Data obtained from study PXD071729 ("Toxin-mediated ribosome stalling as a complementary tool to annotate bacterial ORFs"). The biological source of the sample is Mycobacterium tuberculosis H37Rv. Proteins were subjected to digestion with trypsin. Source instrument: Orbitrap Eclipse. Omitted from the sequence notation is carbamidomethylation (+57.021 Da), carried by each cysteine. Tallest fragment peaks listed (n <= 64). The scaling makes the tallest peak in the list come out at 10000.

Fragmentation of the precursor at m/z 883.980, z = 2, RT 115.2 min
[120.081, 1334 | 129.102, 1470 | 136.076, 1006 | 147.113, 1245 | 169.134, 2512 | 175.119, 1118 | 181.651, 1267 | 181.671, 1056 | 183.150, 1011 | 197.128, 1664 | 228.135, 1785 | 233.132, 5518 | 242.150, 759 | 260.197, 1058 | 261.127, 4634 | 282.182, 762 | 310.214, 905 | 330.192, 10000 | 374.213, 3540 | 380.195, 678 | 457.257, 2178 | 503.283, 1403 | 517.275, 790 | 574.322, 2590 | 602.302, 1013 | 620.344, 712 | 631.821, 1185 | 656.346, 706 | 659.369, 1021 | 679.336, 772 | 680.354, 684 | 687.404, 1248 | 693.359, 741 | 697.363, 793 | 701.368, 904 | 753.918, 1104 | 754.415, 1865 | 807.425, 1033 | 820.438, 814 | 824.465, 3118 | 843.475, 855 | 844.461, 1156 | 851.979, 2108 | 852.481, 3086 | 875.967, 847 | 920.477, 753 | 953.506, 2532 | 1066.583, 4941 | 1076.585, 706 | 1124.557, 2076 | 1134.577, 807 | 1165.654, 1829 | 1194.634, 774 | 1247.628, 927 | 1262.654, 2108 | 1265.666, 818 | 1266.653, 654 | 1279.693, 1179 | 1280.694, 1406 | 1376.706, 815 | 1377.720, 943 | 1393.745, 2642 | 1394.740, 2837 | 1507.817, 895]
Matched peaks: 147.113: y1; 260.197: y2; 503.283: y4; 574.322: y5; 687.404: y6; 824.465: y7; 953.506: y8; 1066.583: y9; 1165.654: y10; 1279.693: y11; 1393.745: y12; 753.918: y13^2; 261.127: b2; 374.213: b3; 602.302: b5; 701.368: b6; 697.363: b12^2; 129.102: y1-H2O; 197.128: b2-CH4SO; 310.214: b3-CH4SO; 233.132: a2; 851.979: precursor-CH4SO^2; 228.135: internal-LN; 380.195: internal-LEH; 754.415: y13^2 M+1; 852.481: precursor-CH4SO^2 M+1; 1280.694: y11 M+1; 1394.740: y12 M+1
Likeliest peptide: M(ox)LLNNVLEHLAENLK, 99%
Modifications: oxidation on M1 | Molecular formula: C77H131N21O24S | Calculated monoisotopic mass: 1765.9397 Da | Backbone bonds with an ion: 13 of 14 | Protein: Conserved protein TB18.5 (TB18.5, L7N657) | Position in protein: 138-152